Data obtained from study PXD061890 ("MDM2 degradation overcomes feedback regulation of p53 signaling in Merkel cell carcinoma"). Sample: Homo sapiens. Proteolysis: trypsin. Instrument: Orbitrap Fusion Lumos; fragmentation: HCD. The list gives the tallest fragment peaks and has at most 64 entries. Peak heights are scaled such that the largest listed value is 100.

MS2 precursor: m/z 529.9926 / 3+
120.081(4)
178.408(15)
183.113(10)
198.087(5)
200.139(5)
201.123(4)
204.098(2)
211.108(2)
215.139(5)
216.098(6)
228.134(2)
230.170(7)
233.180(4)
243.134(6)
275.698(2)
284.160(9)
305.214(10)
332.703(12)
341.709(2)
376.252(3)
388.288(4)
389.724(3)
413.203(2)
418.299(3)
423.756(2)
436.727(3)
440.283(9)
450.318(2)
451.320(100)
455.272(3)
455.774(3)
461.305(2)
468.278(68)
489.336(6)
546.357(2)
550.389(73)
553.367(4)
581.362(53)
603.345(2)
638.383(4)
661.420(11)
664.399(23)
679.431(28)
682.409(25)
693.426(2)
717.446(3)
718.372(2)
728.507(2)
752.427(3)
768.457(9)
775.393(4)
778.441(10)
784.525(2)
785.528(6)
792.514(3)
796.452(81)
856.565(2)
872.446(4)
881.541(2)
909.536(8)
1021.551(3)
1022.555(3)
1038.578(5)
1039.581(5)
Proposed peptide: [TMTpro]-YITNLEVK[TMTpro], moderate, 80%; or [TMTpro]-YLTNLEVK[TMTpro], very weak, 20%
Measured neutral mass: 1586.956 Da
Assignments under the best match:
451.320 → y_1 +K[TMTpro]
550.389 → y_2 +V
275.698 → y_2^2
679.431 → y_3 +E
792.514 → y_4 +L
468.278 → b_1 +[TMTpro]-Y
581.362 → b_2 +I
682.409 → b_3 +T
796.452 → b_4 +N
909.536 → b_5 +L
1038.578 → b_6 +E
661.420 → y_3-H2O
664.399 → b_3-H2O
778.441 → b_4-H2O
1021.551 → b_6-NH3
440.283 → a_1
553.367 → a_2
768.457 → a_4
881.541 → a_5
198.087 → int TN-H2O
200.139 → int NL-CO
215.139 → int IT
216.098 → int TN
228.134 → int NL
243.134 → int LE
305.214 → whole tag
1022.555 → b_6-NH3+i
1039.581 → b_6+i